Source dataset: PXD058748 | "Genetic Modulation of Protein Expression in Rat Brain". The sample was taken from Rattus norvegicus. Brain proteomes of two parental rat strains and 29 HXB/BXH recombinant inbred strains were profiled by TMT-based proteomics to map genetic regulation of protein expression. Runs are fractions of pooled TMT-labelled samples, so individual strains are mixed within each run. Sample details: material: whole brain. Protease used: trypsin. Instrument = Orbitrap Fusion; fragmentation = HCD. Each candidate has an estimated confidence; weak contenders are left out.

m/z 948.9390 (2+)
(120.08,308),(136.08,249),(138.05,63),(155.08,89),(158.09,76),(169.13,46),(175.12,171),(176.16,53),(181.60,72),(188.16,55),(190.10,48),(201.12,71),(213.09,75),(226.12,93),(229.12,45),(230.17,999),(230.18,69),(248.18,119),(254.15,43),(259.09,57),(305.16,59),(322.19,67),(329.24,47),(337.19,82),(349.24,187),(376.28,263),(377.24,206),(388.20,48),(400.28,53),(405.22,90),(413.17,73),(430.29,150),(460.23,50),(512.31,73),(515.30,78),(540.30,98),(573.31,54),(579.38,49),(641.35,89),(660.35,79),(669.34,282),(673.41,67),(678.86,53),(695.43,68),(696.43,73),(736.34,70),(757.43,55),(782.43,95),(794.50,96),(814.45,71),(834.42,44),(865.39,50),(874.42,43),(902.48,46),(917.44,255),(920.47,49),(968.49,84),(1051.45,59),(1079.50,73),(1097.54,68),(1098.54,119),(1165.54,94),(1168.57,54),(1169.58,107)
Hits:
- (tmt)-FYELGEEAM(ox)EMFR: likely, 65%
- (tmt)-FYELGEEAMEM(ox)FR: long shot, 35%
Peak annotations for the leading candidate: 120.08 [imm F], 136.08 [imm Y], 158.09 [y1-NH3], 175.12 [y1], 230.17 [whole tag], 305.16 [y2-NH3], 322.19 [y2], 349.24 [a1], 377.24 [b1], 512.31 [a2], 540.30 [b2], 641.35 [a3], 669.34 [b3], 736.34 [y6-CH4SO], 782.43 [b4], 865.39 [y7-CH4SO], 968.49 [b6], 1051.45 [y9-CH4SO], 1097.54 [b7], 1168.57 [b8]